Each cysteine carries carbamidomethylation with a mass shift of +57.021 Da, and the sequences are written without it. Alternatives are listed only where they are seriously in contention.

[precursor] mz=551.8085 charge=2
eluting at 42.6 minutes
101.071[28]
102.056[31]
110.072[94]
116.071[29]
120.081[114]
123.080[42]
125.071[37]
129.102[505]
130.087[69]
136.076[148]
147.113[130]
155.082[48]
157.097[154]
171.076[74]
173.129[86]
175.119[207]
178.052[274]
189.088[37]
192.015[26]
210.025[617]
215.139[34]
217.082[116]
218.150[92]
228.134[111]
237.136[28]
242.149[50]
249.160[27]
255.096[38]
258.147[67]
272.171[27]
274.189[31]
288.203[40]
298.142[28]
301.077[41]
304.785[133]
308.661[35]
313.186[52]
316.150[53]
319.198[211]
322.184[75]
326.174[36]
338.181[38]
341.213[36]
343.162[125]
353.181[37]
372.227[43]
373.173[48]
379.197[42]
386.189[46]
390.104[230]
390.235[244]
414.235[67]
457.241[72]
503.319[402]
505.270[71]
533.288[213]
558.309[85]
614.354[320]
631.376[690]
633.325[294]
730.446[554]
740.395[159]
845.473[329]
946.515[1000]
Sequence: GVTDVQLATAK
Match probability: 99%
Molecular formula: C47H83N13O17
Theoretical neutral mass: 1101.6030 Da
Precursor mass error: -0.5 ppm
Explained intensity: 60%
Backbone bonds with an ion: 9 of 10
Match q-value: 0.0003
Source protein: Uncharacterized protein (CHLRE_12g509750v5, A8IKI9)
Protein's organism: Chlamydomonas reinhardtii
Neutral mass: 1101.602 Da
Peak annotations: 147.113 y(1), 218.150 y(2), 319.198 y(3), 390.235 y(4), 503.319 y(5), 631.376 y(6), 730.446 y(7), 845.473 y(8), 946.515 y(9), 157.097 b(2), 258.147 b(3), 373.173 b(4), 130.087 y(1)-NH3, 372.227 y(4)-H2O, 614.354 y(6)-NH3, 414.235 y(8)-H2O^2, 129.102 a(2), 189.088 TD-CO internal, 217.082 TD internal, 228.134 VQ internal, 242.149 QL internal, 298.142 VTD-H2O internal, 313.186 QLA internal, 316.150 VTD internal, 343.162 DVQ internal, 101.071 Imm-Q

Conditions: This one is from Chlamydomonas reinhardtii. Lipid droplets were isolated from nitrogen-starved Chlamydomonas reinhardtii wild type and two abhd1 insertional knockout mutants. Label-free proteomics compares the LD protein composition between the mutants and wild type, with three replicates each. Sample details: material: isolated lipid droplets; treatment: nitrogen starvation; genotype: abhd1-2 knockout. Enzymatic digestion was performed using trypsin. The experiment used Q Exactive HF as its mass spectrometer.